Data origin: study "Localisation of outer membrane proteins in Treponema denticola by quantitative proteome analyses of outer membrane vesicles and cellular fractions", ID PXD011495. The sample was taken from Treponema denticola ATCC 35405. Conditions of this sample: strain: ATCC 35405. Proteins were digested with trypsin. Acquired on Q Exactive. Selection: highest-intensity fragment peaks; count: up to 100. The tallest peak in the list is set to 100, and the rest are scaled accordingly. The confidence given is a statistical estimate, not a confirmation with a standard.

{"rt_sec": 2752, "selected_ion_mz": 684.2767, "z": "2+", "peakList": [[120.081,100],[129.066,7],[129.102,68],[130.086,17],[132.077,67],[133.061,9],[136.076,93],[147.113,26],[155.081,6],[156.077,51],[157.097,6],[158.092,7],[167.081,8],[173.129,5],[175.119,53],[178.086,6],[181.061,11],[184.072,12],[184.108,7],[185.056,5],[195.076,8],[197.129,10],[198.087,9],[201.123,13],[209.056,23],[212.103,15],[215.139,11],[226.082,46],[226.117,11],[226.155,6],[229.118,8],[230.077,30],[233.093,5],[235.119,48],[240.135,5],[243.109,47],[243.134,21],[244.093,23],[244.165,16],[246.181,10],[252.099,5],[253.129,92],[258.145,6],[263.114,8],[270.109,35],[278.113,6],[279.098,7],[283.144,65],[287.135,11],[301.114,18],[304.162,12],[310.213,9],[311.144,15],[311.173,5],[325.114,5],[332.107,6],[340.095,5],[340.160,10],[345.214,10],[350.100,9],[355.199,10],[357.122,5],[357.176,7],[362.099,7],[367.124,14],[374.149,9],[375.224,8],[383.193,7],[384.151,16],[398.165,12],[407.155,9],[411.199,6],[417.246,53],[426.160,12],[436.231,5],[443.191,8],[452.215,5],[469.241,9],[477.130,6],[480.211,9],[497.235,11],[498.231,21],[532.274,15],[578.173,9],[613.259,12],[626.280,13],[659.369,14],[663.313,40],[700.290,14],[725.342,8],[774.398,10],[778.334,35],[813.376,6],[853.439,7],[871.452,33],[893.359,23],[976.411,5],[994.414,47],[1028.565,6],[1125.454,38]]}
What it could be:
1. NQMTDDMDIER [strong]
Mods: none
Precursor error: -7.6 ppm
Bonds covered: 9 of 10
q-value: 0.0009
Protein match: Elongation factor 4 (lepA, P60794)
Taxon: Treponema denticola
Assignments:
175.119,y1
304.162,y2
417.246,y3
532.274,y4
663.313,y5
778.334,y6
893.359,y7
994.414,y8
1125.454,y9
243.109,b2
374.149,b3
158.092,y1-NH3
287.135,y2-NH3
976.411,y8-H2O
226.082,b2-NH3
357.122,b3-NH3
332.107,int. TDD
362.099,int. DDM
477.130,int. DDMD